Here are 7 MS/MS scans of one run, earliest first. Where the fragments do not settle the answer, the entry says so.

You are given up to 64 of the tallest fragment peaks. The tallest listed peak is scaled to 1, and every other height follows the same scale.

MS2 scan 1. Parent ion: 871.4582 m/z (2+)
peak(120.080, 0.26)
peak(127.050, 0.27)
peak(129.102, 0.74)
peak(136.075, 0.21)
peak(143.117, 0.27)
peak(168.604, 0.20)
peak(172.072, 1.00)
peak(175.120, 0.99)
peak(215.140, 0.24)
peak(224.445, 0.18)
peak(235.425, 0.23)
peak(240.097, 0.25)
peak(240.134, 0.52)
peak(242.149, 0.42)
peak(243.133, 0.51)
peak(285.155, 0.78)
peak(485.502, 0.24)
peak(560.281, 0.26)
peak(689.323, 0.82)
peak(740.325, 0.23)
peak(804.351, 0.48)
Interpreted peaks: 172.072 [b2]; 175.120 [y1]; 689.323 [y5]; 285.155 [b3]; 243.133 [LE internal]; 804.351 [y6]; 560.281 [y4]; 215.140 [LE-CO internal]
Top candidate: GNLELLGLKN[+0.9840]EQQER
Conf.: 0.40
Other candidates: something else [0.60]

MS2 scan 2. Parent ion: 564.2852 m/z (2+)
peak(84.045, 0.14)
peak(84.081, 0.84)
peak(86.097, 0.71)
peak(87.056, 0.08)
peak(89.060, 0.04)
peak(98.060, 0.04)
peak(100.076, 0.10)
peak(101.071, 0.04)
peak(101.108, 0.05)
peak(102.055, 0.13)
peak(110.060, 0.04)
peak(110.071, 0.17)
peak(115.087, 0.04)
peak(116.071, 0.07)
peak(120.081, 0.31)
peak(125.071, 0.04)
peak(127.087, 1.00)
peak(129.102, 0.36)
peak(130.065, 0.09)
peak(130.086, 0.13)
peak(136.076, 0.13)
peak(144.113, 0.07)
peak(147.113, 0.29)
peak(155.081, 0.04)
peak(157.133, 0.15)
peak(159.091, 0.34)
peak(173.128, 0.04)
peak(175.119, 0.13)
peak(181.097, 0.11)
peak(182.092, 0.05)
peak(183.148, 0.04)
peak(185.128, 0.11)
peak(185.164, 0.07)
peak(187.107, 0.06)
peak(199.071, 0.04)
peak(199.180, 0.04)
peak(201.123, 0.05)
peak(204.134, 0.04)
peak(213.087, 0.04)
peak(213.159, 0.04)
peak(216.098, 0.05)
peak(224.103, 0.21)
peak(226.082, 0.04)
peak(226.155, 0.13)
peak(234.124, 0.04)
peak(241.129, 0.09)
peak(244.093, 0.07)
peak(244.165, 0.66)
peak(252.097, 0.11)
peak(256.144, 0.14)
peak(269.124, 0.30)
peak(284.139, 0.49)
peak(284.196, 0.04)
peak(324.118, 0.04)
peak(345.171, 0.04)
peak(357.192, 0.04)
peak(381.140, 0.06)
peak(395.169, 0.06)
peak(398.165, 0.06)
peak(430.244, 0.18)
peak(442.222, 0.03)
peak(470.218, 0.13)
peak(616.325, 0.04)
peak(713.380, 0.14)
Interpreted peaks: 84.081 [imm K-NH3]; 244.165 [y2]; 129.102 [y1-H2O]; 159.091 [imm W]; 269.124 [b2-NH3]; 147.113 [y1]; 430.244 [y3]; 713.380 [y5]; 84.045 [imm E-H2O]; 470.218 [y7-NH3²⁺]; 226.155 [y2-H2O]; 102.055 [imm E]; 130.086 [y1-NH3]; 87.056 [imm N]; 144.113 [a1]; 398.165 [b3-NH3]; 101.108 [imm K]; 357.192 [y5²⁺]; 616.325 [y4]
Top candidate: K[+43.0058]NEPWWPK
Conf.: 0.90
Chemical formula: C54H74N14O13; Share of listed intensity explained: 43%; Backbone bonds with an ion: 5 of 7

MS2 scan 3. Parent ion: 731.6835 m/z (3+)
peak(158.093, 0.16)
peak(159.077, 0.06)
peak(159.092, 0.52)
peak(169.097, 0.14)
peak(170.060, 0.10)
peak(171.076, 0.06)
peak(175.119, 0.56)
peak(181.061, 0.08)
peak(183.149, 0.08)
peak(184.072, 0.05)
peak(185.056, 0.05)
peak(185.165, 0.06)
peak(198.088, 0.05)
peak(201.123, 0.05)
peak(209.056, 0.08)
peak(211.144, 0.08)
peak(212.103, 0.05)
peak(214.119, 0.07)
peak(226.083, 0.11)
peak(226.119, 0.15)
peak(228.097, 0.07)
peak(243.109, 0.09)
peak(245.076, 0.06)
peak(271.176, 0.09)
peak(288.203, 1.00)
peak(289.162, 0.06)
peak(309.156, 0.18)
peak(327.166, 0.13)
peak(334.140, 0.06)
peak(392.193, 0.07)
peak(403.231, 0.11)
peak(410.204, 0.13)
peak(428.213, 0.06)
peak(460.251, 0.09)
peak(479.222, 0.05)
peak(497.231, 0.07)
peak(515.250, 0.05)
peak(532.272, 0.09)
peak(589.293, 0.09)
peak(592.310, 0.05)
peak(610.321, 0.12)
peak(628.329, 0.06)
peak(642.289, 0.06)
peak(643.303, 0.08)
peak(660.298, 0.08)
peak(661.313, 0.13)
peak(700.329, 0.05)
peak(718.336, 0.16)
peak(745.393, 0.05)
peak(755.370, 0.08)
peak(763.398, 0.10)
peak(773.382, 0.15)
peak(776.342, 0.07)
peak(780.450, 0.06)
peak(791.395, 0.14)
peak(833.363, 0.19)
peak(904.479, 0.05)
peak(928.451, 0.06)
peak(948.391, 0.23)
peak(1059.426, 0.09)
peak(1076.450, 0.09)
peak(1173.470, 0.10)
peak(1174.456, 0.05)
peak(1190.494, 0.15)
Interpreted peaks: 288.203 [y2]; 175.119 [y1]; 948.391 [y7]; 833.363 [y6]; 158.093 [y1-NH3]; 718.336 [y5]; 1190.494 [y9]; 226.119 [PAG internal]; 773.382 [b8-H2O]; 169.097 [PA internal]; 791.395 [b8]; 327.166 [PAGT internal]; 610.321 [b7-H2O]; 1173.470 [y9-NH3]; 763.398 [a8]; 460.251 [y3]; 589.293 [y4]; 1059.426 [y8-NH3]; 243.109 [NQ internal]; 271.176 [y2-NH3]; 1076.450 [y8]; 183.149 [a2]; 211.144 [b2]; 214.119 [VN internal]; 245.076 [DE internal]; 628.329 [b7]; 159.077 [GT internal]; 428.213 [PAGTT internal]; 904.479 [b9]; 700.329 [y5-H2O]; 515.250 [PAGTTS internal]
Top candidate: IPAGTTSYLVNQDDEED[+57.0215]LR
Conf.: 0.15
Other candidates: IPAGTTSYLVNQDDE[+57.0215]EDLR [0.15]; IPAGTTSYLVNQDDEE[+57.0215]DLR [0.10]; LPAGTTSYLVNQDDEE[+57.0215]DLR [0.10]; something else [0.50]

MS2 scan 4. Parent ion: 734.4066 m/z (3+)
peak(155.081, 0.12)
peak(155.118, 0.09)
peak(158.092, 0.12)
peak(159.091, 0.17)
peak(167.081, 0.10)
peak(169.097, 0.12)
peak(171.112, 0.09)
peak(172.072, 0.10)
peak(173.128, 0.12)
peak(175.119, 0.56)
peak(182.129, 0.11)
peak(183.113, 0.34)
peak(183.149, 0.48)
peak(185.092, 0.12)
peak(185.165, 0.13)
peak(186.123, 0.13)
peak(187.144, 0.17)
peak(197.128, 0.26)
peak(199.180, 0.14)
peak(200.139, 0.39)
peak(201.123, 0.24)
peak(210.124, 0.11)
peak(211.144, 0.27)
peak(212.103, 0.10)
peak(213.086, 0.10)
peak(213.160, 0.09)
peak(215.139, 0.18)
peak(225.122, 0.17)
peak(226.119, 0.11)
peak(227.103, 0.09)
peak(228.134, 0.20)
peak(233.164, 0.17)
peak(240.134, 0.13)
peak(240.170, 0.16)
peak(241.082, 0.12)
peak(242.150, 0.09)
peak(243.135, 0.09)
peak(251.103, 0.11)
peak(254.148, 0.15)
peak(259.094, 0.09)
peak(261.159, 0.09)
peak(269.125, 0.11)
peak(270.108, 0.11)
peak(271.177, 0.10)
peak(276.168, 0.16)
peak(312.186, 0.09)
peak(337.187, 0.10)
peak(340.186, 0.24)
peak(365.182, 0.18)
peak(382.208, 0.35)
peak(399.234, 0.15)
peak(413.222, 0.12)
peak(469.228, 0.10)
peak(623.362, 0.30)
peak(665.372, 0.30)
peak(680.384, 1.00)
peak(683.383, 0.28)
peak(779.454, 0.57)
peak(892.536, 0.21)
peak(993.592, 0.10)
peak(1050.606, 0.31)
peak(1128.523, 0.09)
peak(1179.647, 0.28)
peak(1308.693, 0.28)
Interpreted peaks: 680.384 [y6]; 779.454 [y7]; 175.119 [y1]; 183.149 [PL-CO internal]; 200.139 [a2]; 382.208 [b3-NH3]; 1050.606 [y10]; 665.372 [b6-H2O]; 623.362 [y5]; 1179.647 [y11]; 1308.693 [y12]; 683.383 [b6]; 211.144 [PL internal]; 197.128 [TL-H2O internal]; 340.186 [PLE internal]; 892.536 [y8]; 228.134 [b2]; 215.139 [TL internal]; 187.144 [TL-CO internal]; 225.122 [LE-H2O internal]; 276.168 [y2]; 254.148 [VGP internal]; 399.234 [b3]; 185.165 [LV-CO internal]; 241.082 [EE-H2O internal]; 155.081 [GP internal]; 413.222 [y3]; 158.092 [y1-NH3]; 210.124 [b2-H2O]; 269.125 [GNP internal]; 469.228 [PLEE internal]; 993.592 [y9]; 212.103 [NP internal]; 172.072 [GN internal]; 271.177 [VK[+43.0058] internal]; 312.186 [y5²⁺]; 213.160 [LV internal]; 243.135 [LE internal]; 171.112 [IG internal]; 259.094 [EE internal]
Top candidate: QVK[+43.0058]IGNPLEEGTLVGPLHTR
Conf.: 0.85
Other candidates: [+43.0058]-QVKIGNPLEEGTLVGPLHTR [0.05]
The doubt is over which residue is modified.
Chemical formula: C96H161N29O30; Share of listed intensity explained: 74%; Backbone bonds with an ion: 14 of 19

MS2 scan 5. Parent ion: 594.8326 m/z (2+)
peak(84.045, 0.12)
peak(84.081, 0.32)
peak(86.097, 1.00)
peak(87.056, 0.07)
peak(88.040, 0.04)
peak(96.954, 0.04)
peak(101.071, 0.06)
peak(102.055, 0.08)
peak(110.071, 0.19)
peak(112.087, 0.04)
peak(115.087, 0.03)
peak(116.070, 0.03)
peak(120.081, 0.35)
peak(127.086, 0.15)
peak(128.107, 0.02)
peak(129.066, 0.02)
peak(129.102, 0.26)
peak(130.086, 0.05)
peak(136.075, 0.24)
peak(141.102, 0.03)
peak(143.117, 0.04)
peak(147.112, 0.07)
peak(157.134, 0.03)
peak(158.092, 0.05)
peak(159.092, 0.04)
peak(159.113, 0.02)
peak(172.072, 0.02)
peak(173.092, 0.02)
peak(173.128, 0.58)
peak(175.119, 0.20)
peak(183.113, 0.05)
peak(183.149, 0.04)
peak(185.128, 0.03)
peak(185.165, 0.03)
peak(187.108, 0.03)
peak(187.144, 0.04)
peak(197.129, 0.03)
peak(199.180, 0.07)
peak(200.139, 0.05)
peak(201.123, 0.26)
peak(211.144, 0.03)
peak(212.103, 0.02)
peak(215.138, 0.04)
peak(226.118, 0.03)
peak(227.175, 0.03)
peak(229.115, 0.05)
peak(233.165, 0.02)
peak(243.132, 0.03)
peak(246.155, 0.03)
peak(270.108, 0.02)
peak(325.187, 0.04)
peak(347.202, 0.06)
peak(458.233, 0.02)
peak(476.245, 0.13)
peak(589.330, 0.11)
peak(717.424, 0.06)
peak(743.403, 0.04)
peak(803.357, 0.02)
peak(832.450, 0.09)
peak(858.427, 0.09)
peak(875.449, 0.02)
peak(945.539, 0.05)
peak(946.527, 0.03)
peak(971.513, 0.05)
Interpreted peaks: 86.097 [imm L/I]; 173.128 [a2]; 201.123 [b2]; 175.119 [y1]; 476.245 [y4]; 84.045 [imm E-H2O]; 589.330 [y5]; 858.427 [y7-NH3]; 102.055 [imm E]; 199.180 [LL-CO internal]; 347.202 [y3]; 971.513 [y8-NH3]; 158.092 [y1-NH3]; 183.113 [b2-H2O]; 743.403 [y6-NH3]; 215.138 [IE-CO internal]; 88.040 [imm D]; 112.087 [imm R-NH3]; 243.132 [IE internal]; 227.175 [LL internal]; 246.155 [y2]; 173.092 [TA internal]; 875.449 [y7]; 458.233 [y4-H2O]
Top candidate: SLLDK[+43.0058]IETAR
Conf.: 0.40
Other candidates: [+43.0058]-SLLDKIETAR [0.30]; something else [0.30]
The doubt is over which residue is modified.

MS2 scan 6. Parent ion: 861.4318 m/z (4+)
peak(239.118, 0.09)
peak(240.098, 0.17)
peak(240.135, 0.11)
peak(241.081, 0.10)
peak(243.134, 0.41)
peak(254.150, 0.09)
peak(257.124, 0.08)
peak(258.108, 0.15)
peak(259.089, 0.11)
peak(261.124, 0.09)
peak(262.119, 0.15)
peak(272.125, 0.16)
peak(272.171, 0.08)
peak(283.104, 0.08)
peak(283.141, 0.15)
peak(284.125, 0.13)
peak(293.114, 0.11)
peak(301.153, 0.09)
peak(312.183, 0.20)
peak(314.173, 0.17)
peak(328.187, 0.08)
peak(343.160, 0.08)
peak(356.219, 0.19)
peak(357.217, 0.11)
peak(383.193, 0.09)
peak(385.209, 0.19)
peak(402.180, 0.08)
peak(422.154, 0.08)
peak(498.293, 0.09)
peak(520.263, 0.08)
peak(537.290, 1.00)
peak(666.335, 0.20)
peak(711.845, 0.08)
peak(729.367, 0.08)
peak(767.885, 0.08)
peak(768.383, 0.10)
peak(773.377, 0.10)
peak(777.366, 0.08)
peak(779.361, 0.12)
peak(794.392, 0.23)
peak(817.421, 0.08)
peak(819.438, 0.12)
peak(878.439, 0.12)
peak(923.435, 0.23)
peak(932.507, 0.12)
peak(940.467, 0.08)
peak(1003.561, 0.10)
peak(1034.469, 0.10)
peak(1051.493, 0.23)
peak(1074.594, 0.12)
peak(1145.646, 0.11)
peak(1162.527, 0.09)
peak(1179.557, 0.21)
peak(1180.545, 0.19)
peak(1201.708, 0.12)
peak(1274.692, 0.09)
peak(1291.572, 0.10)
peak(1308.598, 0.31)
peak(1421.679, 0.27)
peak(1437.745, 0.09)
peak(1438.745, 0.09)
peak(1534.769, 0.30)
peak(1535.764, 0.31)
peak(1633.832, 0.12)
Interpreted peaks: none made
Top candidate: unassigned

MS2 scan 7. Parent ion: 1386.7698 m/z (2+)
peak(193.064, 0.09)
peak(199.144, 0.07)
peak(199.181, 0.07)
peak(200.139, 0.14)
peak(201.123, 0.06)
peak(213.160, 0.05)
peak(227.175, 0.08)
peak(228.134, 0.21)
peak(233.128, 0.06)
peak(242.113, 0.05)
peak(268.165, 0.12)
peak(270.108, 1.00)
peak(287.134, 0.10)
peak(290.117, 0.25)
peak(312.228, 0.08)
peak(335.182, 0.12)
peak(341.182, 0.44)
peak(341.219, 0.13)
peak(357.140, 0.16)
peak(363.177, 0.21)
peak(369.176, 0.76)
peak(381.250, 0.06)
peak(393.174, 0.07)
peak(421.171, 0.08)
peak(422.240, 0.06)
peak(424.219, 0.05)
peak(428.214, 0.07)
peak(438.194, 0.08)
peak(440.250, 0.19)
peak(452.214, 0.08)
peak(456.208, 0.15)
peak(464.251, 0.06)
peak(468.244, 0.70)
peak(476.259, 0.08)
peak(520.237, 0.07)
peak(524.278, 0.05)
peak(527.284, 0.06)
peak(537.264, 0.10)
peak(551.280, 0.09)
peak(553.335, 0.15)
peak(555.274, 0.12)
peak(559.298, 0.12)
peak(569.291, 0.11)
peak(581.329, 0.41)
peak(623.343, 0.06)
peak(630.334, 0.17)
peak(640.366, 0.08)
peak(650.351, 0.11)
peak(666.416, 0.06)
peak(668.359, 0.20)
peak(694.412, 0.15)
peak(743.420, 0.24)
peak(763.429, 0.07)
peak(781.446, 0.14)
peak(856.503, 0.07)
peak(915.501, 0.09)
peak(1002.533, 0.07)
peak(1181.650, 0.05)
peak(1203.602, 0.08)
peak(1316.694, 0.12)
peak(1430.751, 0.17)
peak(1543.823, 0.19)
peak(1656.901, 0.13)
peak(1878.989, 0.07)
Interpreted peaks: 668.359 [b7]; 781.446 [b8]; 569.291 [b6]; 650.351 [b7-H2O]; 551.280 [b6-H2O]; 452.214 [b5-H2O]; 640.366 [a7]; 1878.989 [y19]; 763.429 [b8-H2O]; 201.123 [b2]
Top candidate: LSPGDVVIIPAGHPVAITASSNLNLLGF
Conf.: 0.60
Other candidates: something else [0.40]

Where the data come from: Digested with trypsin. Fragmentation type: HCD.